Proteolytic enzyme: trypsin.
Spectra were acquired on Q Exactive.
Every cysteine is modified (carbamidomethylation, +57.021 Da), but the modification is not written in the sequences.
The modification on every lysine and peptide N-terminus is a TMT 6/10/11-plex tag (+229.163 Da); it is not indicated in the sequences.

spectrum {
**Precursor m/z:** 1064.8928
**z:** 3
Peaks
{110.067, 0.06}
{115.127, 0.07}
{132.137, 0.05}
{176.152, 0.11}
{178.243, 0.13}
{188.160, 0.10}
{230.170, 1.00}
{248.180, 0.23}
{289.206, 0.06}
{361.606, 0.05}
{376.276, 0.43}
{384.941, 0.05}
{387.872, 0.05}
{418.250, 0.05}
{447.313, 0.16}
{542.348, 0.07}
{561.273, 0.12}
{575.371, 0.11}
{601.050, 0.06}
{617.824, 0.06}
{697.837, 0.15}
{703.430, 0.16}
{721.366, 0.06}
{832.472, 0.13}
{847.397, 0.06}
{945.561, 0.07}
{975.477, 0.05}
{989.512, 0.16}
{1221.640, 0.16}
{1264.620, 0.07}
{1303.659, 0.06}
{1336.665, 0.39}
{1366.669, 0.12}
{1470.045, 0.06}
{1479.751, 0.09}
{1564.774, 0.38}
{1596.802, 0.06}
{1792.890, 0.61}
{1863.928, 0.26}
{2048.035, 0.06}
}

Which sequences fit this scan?
SEDSTKDDIDLDALAAEIEGAGAAK - 0.99

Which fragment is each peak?
cleaved tag (230.170), a1 (289.206), y1 (376.276), a2 (418.250), y2 (447.313), b3 (561.273), y4 (575.371), y6 (703.430), y7 (832.472), y8 (945.561), b7 (1221.640), b8 (1336.665), b10 (1564.774), b12 (1792.890), b13 (1863.928), b15 (2048.035)

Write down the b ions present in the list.
b3, b7, b8, b10, b12, b13 and b15.

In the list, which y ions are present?
y1, y2, y4, y6, y7 and y8.

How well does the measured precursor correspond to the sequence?
Error in ppm: -2.8 (calculated m/z 1064.8957).